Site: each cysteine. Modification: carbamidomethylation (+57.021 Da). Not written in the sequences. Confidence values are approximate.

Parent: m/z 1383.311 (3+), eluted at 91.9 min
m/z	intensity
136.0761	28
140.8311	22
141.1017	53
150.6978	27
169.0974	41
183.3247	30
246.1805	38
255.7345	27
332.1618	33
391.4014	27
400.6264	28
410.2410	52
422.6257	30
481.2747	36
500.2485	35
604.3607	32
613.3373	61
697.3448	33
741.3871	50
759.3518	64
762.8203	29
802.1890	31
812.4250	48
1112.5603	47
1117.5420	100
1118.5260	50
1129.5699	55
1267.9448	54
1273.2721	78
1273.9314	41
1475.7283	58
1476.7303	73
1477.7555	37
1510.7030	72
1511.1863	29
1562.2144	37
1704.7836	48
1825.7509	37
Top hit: APYPALQASETPEETEAEPESTSEKPSDVNTEETSVAVK [90%]
Mods: none | Molecular formula: C175H275N43O73 | Theoretical neutral mass: 4146.9128 Da | Explained intensity: 47% | Backbone bonds with an ion: 11 of 38 | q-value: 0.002 | Taxon: Homo sapiens | Precursor neutral mass: 4146.911 Da | Stretches of unproven order: A1-P2, P4-A5, S9-T11, P12-E18, P19-K25, P26-E33, T34-A37, V38-K39
Peak annotations:
- 136.0761: immonium Y
- 141.1017: a2
- 169.0974: b2
- 246.1805: y2
- 332.1618: b3
- 410.2410: internal-PALQ
- 481.2747: internal-PALQA
- 500.2485: b5
- 604.3607: y6
- 613.3373: b6
- 741.3871: b7
- 812.4250: b8
- 1117.5420: y21^2
- 1129.5699: b11
- 1475.7283: y14
- 1476.7303: y14 isotope

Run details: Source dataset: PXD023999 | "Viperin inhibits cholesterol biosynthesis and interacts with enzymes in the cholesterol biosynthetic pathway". Sample origin: Homo sapiens. Experimental condition: strain: HEK293T; material: cells; genotype: 3x-FLAG-viperin overexpression; treatment: anti-FLAG pull-down; extract: anti-FLAG immunoprecipitation. Digestion was done with trypsin. The measurements used Orbitrap Fusion as the mass spectrometer and HCD for fragmentation.